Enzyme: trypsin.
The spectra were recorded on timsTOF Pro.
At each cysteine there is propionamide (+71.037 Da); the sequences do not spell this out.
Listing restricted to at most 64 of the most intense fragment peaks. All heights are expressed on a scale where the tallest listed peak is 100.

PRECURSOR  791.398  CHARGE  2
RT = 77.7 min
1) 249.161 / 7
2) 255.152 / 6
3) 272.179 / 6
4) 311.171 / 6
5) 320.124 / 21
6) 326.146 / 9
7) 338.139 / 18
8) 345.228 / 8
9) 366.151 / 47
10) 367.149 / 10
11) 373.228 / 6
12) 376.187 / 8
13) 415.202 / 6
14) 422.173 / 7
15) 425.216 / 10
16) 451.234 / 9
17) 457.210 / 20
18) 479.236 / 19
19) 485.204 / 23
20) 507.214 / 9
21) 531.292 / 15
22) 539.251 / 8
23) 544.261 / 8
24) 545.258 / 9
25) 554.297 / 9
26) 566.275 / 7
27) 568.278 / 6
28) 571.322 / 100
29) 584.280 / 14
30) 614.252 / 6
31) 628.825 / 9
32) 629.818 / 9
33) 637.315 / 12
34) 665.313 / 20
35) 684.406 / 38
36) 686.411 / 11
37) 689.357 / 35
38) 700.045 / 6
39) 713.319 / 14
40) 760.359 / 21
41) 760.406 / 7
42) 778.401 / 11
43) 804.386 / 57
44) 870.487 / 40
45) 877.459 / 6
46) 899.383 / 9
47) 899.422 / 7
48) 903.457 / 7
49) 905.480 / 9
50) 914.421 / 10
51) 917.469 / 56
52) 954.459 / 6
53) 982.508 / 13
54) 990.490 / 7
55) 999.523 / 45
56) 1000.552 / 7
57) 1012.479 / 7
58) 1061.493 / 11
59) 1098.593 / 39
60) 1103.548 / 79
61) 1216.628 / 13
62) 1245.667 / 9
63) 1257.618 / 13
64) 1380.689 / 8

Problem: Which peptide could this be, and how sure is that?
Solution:
  AMYIWIDGTGEGLR (99%)

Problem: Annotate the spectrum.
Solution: [(1103.548, "y10"), (804.386, "y8"), (917.469, "y9"), (366.151, "b3"), (689.357, "y7"), (665.313, "b5"), (479.236, "b4"), (531.292, "y5"), (1216.628, "y11"), (637.315, "a5"), (778.401, "b6"), (345.228, "y3")]

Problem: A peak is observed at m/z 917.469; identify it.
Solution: m/z 917.469 represents y9, namely the last 9 residues (IDGTGEGLR), charge 1+.

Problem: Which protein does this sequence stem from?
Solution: Glutamine synthetase (GLUL, P15104), residues 28 to 41.

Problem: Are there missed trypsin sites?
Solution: No site was missed.